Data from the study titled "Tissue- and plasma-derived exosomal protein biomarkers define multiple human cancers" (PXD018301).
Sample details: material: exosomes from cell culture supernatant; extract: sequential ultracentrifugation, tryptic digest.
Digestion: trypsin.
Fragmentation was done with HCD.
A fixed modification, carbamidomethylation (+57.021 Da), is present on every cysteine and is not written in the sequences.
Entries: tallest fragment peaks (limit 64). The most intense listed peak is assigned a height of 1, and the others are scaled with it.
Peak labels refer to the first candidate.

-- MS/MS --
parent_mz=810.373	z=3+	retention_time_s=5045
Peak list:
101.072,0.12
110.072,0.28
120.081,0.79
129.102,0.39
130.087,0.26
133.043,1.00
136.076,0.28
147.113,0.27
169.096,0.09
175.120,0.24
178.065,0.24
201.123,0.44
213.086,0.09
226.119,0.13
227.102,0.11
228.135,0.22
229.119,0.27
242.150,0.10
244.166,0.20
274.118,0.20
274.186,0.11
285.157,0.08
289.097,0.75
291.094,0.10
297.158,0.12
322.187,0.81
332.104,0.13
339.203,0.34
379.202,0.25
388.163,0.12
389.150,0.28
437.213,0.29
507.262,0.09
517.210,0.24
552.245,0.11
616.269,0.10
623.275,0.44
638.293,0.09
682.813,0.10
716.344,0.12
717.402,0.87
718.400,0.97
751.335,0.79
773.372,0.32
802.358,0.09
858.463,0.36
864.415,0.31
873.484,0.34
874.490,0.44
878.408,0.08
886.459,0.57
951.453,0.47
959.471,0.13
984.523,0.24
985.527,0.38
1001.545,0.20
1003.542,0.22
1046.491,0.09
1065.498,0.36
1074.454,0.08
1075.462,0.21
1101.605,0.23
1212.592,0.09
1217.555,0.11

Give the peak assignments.
175.120,y1 +R
322.187,y2 +F
437.213,y3 +D
552.245,y4 +D
623.275,y5 +A
751.335,y6 +Q
864.415,y7 +I
951.453,y8 +S
1065.498,y9 +N
716.344,b6
773.372,b7 +G
886.459,b8 +L
1046.491,b9 +C
1217.555,b11 +GN
682.813,b12^2 +F
858.463,a8
332.104,internal-CGN
388.163,internal-GLCG
101.072,Imm-Q
120.081,Imm-F
133.043,Imm-C(cam)

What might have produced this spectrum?
LRGQTCGLCGNFNSIQADDFR, probability 99%

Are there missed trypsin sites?
Total missed: 1 (after R2).